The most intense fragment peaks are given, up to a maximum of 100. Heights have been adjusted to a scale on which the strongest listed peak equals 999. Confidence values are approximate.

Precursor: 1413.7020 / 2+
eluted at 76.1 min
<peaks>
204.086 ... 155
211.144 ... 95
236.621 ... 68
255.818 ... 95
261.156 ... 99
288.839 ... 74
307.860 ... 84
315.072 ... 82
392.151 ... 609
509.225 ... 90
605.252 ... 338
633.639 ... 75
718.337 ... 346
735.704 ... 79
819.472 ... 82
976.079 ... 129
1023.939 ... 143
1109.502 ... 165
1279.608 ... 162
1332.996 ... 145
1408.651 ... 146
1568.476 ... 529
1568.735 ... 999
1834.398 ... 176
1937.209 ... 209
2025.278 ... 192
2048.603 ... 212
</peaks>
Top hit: LIPLSQTSNSTYIEGIYEVIDNDNK 0.90
Modified residues: none
Monoisotopic mass: 2825.3971 Da
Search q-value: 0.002
Protein match: Ras-associating domain-containing protein (A0A3Q0KLT4)
Protein's organism: Schistosoma mansoni
Stretches of unproven order: L1-I13, G15-I16, Y17-V19, D21-D23, N24-K25
What each peak is:
y2: 261.156
y5: 605.252
y6: 718.337
y9: 1109.502
y11: 1279.608
y12: 1408.651

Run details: organism=Schistosoma mansoni. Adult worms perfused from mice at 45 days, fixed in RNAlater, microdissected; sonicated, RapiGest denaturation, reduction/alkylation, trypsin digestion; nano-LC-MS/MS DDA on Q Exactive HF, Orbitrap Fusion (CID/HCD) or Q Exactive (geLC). Sample conditions: material: esophageal fragment; time: adult, 45 days after mouse infection. Proteins were cut into peptides with trypsin.